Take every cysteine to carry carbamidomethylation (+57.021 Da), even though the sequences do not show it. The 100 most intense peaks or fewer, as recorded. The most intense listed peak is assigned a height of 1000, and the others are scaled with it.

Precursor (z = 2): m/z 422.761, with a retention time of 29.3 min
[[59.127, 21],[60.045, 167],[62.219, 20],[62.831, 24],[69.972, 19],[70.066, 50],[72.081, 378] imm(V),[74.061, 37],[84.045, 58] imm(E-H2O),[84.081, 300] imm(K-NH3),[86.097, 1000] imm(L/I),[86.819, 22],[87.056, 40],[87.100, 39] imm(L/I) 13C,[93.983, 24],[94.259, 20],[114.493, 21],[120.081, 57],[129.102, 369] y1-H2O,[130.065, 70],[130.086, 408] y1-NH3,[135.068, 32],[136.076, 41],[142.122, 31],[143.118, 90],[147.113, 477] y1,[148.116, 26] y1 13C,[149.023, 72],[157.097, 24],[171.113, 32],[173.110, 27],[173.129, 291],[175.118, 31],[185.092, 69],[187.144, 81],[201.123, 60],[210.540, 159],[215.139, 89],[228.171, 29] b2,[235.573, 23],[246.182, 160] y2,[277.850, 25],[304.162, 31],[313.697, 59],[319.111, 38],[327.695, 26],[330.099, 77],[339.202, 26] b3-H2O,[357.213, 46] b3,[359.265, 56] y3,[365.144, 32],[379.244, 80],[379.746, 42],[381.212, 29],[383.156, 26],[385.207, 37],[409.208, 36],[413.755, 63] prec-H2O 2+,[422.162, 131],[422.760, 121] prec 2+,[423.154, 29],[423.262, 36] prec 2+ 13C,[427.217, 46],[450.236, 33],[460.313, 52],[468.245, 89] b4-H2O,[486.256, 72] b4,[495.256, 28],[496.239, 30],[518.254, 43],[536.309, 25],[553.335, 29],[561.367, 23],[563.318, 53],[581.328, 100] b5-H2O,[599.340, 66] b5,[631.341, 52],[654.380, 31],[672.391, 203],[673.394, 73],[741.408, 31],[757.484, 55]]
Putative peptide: KVEEIVK, probability 90%
Calculated mass: 843.5066 Da
Intensity explained: 55%
Bonds covered: 5 of 6
Taxon: Homo sapiens

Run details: Source species: Homo sapiens. Proteins were digested with trypsin. The instrument was Q Exactive HF, and the fragmentation method was HCD.